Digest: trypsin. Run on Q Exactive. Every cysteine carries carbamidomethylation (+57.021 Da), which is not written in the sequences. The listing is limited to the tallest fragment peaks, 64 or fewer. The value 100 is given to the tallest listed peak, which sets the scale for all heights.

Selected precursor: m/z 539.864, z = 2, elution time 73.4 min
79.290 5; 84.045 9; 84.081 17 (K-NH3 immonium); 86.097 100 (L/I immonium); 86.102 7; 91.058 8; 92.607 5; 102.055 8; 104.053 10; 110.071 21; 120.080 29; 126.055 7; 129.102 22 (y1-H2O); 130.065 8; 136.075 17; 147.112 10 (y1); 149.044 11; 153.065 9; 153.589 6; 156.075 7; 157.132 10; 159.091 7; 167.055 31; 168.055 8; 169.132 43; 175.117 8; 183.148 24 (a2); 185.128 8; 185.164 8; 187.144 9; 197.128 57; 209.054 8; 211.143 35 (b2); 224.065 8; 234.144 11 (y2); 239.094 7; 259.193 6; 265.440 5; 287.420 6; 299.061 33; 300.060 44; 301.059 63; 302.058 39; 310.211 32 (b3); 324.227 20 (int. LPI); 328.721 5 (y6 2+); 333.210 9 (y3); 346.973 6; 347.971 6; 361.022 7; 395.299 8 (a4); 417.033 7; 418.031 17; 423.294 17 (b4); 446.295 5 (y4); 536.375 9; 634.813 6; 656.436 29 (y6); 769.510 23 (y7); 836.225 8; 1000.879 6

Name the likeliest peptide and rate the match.
LPVLPILVSK (99%)

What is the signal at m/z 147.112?
The peak at m/z 147.112 is assigned to y1, which represents the last residue (K), charge 1+.

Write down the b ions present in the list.
b2, b3 and b4.

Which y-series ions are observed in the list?
y1, y2, y3, y4, y6 and y7.